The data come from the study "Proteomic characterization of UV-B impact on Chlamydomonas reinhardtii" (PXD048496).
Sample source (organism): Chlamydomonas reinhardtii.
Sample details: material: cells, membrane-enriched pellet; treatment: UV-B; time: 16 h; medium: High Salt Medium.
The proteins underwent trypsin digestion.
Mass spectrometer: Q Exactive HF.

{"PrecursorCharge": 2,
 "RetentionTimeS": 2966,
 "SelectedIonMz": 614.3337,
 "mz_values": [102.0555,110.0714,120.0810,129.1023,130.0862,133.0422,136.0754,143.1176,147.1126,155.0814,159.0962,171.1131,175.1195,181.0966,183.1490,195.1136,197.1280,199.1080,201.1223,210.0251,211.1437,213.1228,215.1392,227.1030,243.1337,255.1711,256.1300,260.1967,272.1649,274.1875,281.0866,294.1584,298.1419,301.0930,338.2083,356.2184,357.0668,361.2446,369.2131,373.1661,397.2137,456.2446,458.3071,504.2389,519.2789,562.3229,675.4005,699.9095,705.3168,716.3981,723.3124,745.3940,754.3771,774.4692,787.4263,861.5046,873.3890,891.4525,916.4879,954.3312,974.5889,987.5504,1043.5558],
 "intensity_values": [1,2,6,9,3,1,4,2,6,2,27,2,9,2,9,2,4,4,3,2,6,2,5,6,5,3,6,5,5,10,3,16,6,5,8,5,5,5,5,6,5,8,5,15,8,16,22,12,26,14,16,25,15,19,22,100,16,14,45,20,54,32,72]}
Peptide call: LTPEAVLDDVR, near certain, 99%
Modified residues: none; Elemental formula: C53H90N14O19; Mass error: +1.8 ppm; Intensity explained: 16%; Backbone bonds with an ion: 7 of 10; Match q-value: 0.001; Protein match: Thioredoxin domain-containing protein (CHLRE_10g426400v5, A0A2K3D9J2); Residues: 144-154; Species: Chlamydomonas reinhardtii; Neutral mass: 1226.653 Da; Order not shown by the fragments: L1-T2, V6-L7
Fragment assignments: 102.0555 [Imm-E], 175.1195 [y1], 197.1280 [b2-H2O], 215.1392 [b2], 274.1875 [y2], 504.2389 [y4], 716.3981 [y6], 787.4263 [y7], 916.4879 [y8]